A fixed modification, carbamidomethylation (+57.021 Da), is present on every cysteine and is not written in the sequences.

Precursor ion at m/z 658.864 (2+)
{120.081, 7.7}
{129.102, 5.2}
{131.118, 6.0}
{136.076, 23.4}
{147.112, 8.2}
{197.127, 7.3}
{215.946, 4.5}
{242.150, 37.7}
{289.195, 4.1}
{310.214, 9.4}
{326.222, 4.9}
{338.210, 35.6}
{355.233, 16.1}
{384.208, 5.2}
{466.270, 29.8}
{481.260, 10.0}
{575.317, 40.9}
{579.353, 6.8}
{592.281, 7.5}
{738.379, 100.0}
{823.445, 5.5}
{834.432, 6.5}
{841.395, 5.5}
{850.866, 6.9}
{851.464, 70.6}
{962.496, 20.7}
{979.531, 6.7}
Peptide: [-17.0265]-QLLQLYSNNLK
Confidence in the match: confident, 99%
Alternative assignments: none close
Molecular formula: C60H97N15O18 | Matched intensity: 88% | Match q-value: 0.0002 | Species: Trichoplusia ni | Stretches of unproven order: Q1-L3, S7-L10
Fragment matches: 129.102 [y1-H2O]; 136.076 [Y immonium]; 147.112 [y1]; 197.127 [a2]; 242.150 [int. LQ]; 310.214 [a3]; 338.210 [b3]; 355.233 [int. LLQ]; 466.270 [b4]; 481.260 [y8-H2O++]; 575.317 [y5]; 579.353 [b5]; 738.379 [y6]; 834.432 [y7-NH3]; 851.464 [y7]; 962.496 [y8-NH3]; 979.531 [y8]

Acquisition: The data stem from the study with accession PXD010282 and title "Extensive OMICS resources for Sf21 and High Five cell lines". Organisms in this study: Spodoptera frugiperda and Trichoplusia ni. Sample details: strain: High Five; material: cells; extract: tryptic peptides, high pH reversed-phase prefractionated; method: MaxQuant Andromeda peak list, HCD FTMS. Digestion protease: trypsin. The software merged each recognised isotope cluster into one peak at charge 1.